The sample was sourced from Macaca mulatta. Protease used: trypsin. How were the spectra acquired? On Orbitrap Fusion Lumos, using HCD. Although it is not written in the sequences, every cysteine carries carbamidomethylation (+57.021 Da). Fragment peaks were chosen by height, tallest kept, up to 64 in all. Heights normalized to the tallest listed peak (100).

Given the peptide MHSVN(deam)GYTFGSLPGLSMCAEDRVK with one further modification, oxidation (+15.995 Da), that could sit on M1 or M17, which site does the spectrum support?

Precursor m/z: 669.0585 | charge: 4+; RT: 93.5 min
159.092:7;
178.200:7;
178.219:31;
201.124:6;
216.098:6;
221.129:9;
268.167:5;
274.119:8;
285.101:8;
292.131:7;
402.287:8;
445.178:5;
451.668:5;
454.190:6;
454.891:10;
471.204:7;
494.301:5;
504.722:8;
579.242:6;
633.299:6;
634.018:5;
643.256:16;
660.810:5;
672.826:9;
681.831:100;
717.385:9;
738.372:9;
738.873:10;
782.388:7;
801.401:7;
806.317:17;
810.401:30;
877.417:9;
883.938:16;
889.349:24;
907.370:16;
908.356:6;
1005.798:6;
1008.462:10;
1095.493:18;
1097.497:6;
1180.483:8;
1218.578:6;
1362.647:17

Modification site M1, peptide M(ox)HSVN(deam)GYTFGSLPGLSMCAEDRVK. There is a fit between y12++ at 681.831, y15++ at 810.401 and y9 at 1095.493 and M1, and none between y12++ at 681.831, y15++ at 810.401 and y9 at 1095.493 and M17.

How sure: 0.95
Labelled peaks: 402.287 y3, 717.385 y6, 877.417 y7, 1008.462 y8, 1095.493 y9, 633.299 y11++, 1362.647 y12, 681.831 y12++, 454.891 y12+++, 738.372 y13++, 810.401 y15++, 883.938 y16++, 285.101 b2, 471.204 b4, 643.256 b6, 806.317 b7, 907.370 b8, 454.190 b8++, 672.826 y12-H2O++, 801.401 y15-H2O++, 889.349 b8-H2O, 445.178 b8-H2O++, 1180.483 b11-H2O, 201.124 internal-SL, 268.167 internal-LPG, 274.119 internal-FGS-H2O, 292.131 internal-FGS, 738.873 y13++ isotope